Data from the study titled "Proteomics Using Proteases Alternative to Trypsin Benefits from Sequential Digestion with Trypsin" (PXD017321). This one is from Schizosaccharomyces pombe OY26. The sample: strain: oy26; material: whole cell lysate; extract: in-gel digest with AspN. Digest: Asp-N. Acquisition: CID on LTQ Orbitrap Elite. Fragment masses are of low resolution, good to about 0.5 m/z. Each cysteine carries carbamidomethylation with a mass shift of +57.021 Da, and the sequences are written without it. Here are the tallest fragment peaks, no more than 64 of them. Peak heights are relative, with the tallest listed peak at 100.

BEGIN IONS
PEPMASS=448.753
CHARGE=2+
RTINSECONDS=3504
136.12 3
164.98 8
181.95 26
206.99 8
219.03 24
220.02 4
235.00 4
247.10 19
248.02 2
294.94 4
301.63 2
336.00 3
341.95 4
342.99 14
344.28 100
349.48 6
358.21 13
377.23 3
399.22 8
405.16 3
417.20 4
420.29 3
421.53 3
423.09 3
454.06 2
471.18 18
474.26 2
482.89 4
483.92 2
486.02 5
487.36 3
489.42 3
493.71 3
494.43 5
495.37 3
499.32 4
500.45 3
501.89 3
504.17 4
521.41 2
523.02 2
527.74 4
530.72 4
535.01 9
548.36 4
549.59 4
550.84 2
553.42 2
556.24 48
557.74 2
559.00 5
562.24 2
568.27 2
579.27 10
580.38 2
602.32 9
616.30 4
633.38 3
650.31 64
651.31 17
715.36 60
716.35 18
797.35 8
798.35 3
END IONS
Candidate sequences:
1. VFARQIY [secure]
Modified residues: none
Theoretical neutral mass: 895.4916 Da
Matched intensity: 47%
Protein match: Enolase 1-1 (eno101, P40370)
Protein's organism: Schizosaccharomyces pombe
Neutral mass: 895.491 Da
Interpreted peaks: imm Y at 136.12, y1-NH3 at 164.98, y1 at 181.95, a2 at 219.03, b2 at 247.10, b6++ at 358.21, y3-H2O at 405.16, y3 at 423.09, b4 at 474.26, y4-NH3 at 562.24, y4 at 579.27, y4 isotope at 580.38, b5 at 602.32, y5 at 650.31, y5 isotope at 651.31, b6 at 715.36, b6 isotope at 716.35, y6 at 797.35, y6 isotope at 798.35